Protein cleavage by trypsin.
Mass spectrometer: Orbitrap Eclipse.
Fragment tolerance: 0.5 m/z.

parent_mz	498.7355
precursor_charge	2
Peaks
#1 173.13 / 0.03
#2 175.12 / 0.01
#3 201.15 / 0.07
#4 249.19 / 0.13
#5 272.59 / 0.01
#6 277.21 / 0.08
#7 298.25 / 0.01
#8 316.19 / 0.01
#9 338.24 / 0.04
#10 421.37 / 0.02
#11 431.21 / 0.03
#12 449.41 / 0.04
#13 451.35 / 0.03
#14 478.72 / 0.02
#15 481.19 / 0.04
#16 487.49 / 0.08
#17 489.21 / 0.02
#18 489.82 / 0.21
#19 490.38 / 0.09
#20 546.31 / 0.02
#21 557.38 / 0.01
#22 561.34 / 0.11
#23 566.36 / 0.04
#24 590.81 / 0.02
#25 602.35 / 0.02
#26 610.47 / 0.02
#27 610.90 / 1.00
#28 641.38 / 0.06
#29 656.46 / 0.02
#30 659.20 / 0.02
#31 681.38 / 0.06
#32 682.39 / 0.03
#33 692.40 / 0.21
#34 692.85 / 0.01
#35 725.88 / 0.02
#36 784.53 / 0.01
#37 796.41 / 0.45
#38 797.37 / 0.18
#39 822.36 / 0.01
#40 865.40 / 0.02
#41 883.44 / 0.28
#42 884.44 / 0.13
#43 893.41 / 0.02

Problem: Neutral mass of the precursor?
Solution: 995.456 Da, the result of (m/z minus 1.00728) times 2.

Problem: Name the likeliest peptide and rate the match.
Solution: {"ISDDDLYR": 0.99}

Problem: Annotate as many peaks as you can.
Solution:
173.13 a2
201.15 b2
338.24 y2
431.21 b4
451.35 y3
489.82 prec-H2O++
546.31 b5
566.36 y4
641.38 b6-H2O
659.20 b6
681.38 y5
682.39 y5 isotope
796.41 y6
797.37 y6 isotope
822.36 b7
883.44 y7
884.44 y7 isotope